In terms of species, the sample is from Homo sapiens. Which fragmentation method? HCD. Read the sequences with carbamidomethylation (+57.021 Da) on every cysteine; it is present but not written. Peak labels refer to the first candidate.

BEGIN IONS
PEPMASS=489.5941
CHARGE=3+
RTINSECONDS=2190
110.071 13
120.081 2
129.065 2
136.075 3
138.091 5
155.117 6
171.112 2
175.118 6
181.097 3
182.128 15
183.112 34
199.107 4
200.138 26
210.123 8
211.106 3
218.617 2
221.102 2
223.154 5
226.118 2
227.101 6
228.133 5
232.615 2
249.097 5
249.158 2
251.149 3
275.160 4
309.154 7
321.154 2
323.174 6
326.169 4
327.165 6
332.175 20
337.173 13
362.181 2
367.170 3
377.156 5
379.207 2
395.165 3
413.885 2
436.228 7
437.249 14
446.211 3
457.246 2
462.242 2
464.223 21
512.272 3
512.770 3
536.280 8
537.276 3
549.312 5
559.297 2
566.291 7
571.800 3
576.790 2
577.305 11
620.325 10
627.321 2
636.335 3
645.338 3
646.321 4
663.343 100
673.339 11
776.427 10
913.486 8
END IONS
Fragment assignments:
  175.118 y1
  437.249 y3
  566.291 y4
  663.343 y5
  332.175 y5 2+
  776.427 y6
  913.486 y7
  457.246 y7 2+
  571.800 y9 2+
  620.325 y10 2+
  413.885 y10 3+
  228.133 b2
  321.154 y2-NH3
  645.338 y5-H2O
  646.321 y5-NH3
  512.272 y8-H2O 2+
  210.123 b2-H2O
  211.106 b2-NH3
  536.280 b5-H2O
  673.339 b6-H2O
  337.173 b6-H2O 2+
  200.138 a2
  171.112 internal PT-CO
  181.097 internal PT-H2O
  199.107 internal PT
  223.154 internal HI-CO
  227.101 internal PE
  251.149 internal HI
  309.154 internal PTQ-H2O
  326.169 internal PEV
  327.165 internal PTQ
  367.170 internal TQH
  379.207 internal QHI
  464.223 internal PTQH
  577.305 internal PTQHI
  110.071 imm H
  136.075 imm Y
  512.770 y8-H2O 2+ M+1
Candidates, best first:
#1 QVPTQHIPEVYR: 99%
Mods: none
Molecular formula: C66H103N19O19
Explained intensity: 74%
Protein match: BTB/POZ domain-containing protein KCTD14 (KCTD14, Q9BQ13)
Location: 97-108
Taxon: Homo sapiens
Observed mass: 1465.760 Da
Order taken from the database: Q1-V2, T4-Q5, V10-Y11